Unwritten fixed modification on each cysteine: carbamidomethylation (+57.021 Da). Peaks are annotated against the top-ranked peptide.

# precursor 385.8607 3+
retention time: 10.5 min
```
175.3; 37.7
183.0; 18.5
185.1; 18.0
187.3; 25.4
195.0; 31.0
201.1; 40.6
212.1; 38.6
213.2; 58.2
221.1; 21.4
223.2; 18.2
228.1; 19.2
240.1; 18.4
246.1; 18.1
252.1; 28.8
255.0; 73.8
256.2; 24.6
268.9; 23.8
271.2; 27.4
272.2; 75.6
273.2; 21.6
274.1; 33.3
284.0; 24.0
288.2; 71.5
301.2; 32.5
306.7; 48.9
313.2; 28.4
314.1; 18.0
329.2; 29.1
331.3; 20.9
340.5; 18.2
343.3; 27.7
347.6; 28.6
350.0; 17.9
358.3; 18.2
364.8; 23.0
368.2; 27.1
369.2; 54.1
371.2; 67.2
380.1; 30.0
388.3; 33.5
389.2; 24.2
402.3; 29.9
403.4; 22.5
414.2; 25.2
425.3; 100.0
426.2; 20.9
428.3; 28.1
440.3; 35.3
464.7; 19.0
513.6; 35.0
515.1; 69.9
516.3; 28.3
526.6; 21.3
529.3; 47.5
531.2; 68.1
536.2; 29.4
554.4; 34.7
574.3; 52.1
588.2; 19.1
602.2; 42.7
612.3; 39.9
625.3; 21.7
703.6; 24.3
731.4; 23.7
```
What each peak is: 271.2 y2-17, 272.2 b2, 288.2 y2, 313.2 y5^2+, 343.3 a3, 371.2 b3, 380.1 p-18^3+, 425.3 y3, 426.2 y3 M+1, 531.2 b4, 554.4 y4, 602.2 b5, 625.3 y5, 731.4 b6
Best match: DRVCAEHLR, probability 0.99
Elemental formula: C46H78N18O15S | Theoretical neutral mass: 1154.5615 Da | Precursor error: -1.0 ppm | Matched intensity: 30% | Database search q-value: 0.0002 | Protein match: Interferon-induced helicase C domain-containing protein 1 (Ifih1, Q8R5F7) | Location: 598-606 | Protein's organism: Mus musculus | Residues the ladder does not order: D1-R2, L8-R9

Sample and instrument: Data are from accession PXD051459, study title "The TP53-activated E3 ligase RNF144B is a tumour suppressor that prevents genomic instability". The analysed material came from Mus musculus. The study asks which proteins the TP53 target E3 ubiquitin ligase RNF144B controls during suppression of transformation. Oncogene-expressing (E1A and HRas G12V) mouse embryonic fibroblasts carrying a control shRNA against Renilla luciferase or an shRNA against Rnf144b were compared by label-free steady-state proteomics in three biological replicates each. Sample details: material: oncogene-expressing (E1A, HRas G12V) mouse embryonic fibroblasts; genotype: control shRNA (Renilla); medium: DMEM with 10% FBS. Proteolysis: trypsin. The measurements used Orbitrap Eclipse as the mass spectrometer and HCD for fragmentation. Fragment tolerance: 0.5 m/z.